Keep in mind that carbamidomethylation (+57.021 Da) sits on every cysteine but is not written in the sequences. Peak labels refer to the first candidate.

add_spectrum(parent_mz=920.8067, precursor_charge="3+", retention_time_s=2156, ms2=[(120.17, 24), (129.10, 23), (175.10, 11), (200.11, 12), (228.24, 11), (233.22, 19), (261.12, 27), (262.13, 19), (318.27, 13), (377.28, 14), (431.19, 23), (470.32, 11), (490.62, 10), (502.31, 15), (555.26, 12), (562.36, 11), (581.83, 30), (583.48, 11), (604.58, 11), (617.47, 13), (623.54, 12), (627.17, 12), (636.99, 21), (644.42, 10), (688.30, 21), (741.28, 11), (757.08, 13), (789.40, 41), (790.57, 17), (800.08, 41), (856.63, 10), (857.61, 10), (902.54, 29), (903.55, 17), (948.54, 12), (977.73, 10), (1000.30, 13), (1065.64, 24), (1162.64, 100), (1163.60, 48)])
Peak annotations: 129.10: y1-H2O; 200.11: b2; 502.31: y5; 555.26: b5; 581.83: y11++; 617.47: y6; 636.99: b12++; 688.30: y7; 789.40: y8; 790.57: y8 13C; 800.08: b15++; 902.54: y9; 903.55: y9 13C; 977.73: b18-H2O++; 1065.64: y10; 1162.64: y11; 1163.60: y11 13C
Candidate peptides:
  AKIELSSAQQTDVNLPYITADSNGPK (0.90)
Modifications: none | Precursor error: +0.2 ppm | Backbone bonds with an ion: 10 of 25 | Source protein: Chaperone protein DnaK (dnaK, O32464) | Location: 269-294 | Neutral mass: 2759.398 Da | Order not fixed by the main ion series: A1-K2, I3-L5, S6-D12, V13-L15, S22-K26

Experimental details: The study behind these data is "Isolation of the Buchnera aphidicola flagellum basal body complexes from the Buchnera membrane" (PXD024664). Sample: Buchnera aphidicola str. APS (Acyrthosiphon pisum). Buchnera cells isolated from pea aphids, lysed (lysozyme, EDTA, Triton, DNase), pH 10, 5000g spins, 30,000g pellet in TET buffer; SDS-PAGE bands excised; C18 nanoLC-MS/MS on Orbitrap Fusion, HCD; SEQUEST/Proteome Discoverer. Sample conditions: strain: APS (symbiont of Acyrthosiphon pisum); material: Buchnera cells isolated from pea aphids; host: Acyrthosiphon pisum line LSR1, 4th instar. For digestion, trypsin was used. Note that the instrument was Orbitrap Fusion. Expect fragment mass errors of up to 0.5 m/z.